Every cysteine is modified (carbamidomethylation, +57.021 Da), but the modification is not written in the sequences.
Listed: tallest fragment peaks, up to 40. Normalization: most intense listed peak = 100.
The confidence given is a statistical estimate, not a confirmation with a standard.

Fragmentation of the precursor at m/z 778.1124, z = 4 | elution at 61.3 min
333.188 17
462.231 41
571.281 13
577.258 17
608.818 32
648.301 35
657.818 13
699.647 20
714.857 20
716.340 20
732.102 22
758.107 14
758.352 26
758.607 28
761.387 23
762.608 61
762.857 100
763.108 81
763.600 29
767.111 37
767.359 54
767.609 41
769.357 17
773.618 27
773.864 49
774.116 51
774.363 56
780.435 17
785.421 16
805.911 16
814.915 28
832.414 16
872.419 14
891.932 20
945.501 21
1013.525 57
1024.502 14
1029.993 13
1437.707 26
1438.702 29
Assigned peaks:
333.188 y3 +ASR
462.231 y4 +E
577.258 y5 +D
648.301 y6 +A
761.387 y7 +L
832.414 y8 +A
945.501 y9 +L
608.818 y11++ +RD
714.857 y13++ +PD
814.915 y15++ +SL
699.647 y18+++ +WED[Cation:Ca]
571.281 b5
785.421 b7 +TI
1013.525 b9 +LD
657.818 y12-NH3++
805.911 y15-H2O++
773.618 prec-H2O++++
773.864 prec-NH3++++
774.116 prec-NH3++++ isotope
774.363 prec-NH3++++ 2nd isotope
Match: GELRDTILDWEDSLPDRDLALADEASR + a calcium ion in place of two protons (+37.947 Da) (site open)
Conf.: strong
Competing matches: none
Species: Homo sapiens | Observed mass: 3108.420 Da

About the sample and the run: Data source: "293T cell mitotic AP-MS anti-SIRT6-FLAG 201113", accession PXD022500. Species: Homo sapiens. The proteins had been digested by trypsin. Instrument: Q Exactive HF; fragmentation: HCD.